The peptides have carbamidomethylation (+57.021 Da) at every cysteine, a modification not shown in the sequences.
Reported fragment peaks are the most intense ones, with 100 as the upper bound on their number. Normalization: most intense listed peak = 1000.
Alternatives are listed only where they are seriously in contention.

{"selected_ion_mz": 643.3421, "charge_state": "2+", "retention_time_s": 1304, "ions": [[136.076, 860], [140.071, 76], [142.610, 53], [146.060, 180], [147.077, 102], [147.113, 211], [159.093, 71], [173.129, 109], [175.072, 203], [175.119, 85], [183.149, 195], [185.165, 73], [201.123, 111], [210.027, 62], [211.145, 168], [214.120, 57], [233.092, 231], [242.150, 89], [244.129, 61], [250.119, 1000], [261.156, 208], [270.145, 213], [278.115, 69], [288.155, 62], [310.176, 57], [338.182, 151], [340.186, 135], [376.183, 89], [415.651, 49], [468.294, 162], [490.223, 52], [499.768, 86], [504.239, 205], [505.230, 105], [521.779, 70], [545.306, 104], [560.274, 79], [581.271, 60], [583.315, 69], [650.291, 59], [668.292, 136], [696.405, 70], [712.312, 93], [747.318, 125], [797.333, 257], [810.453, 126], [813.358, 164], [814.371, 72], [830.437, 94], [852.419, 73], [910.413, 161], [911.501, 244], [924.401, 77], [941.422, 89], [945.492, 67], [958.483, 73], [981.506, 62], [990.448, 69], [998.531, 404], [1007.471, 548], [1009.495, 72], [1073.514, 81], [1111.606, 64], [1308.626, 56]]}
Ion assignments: 147.113 (y1), 468.294 (y4), 583.315 (y5), 696.405 (y6), 810.453 (y7), 911.501 (y8), 998.531 (y9), 499.768 (y9++), 1111.606 (y10), 175.072 (b2), 288.155 (b3), 981.506 (y9-NH3), 270.145 (b3-H2O), 505.230 (b10-NH3++), 147.077 (a2)
Candidate: SSLSTNIDHAIK 99%
Modifications: none | Elemental formula: C54H92N16O20 | Precursor error: +1.8 ppm | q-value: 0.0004 | Residues whose order the peaks leave open: H9-I11
Looks chimeric with: NYPLEYEDNK, charge 2, m/z 642.79; its peaks: 261.156 (y2), 278.115 (b2), 376.183 (y3), 668.292 (y5), 797.333 (y6), 910.413 (y7), 1007.471 (y8)

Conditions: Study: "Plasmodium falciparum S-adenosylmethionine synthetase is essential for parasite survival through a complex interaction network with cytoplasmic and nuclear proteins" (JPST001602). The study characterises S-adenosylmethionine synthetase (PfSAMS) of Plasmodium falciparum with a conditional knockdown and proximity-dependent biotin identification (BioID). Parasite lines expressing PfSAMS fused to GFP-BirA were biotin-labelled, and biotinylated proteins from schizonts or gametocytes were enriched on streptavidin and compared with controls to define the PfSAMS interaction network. Conditions of this sample: organism: Plasmodium falciparum; strain: NF54; extract: streptavidin pull-down of biotinylated proteins; method: nanoLC-MS/MS Orbitrap Exploris 480 DDA positive mode. The proteins underwent trypsin digestion. Ion dissociation was performed by HCD.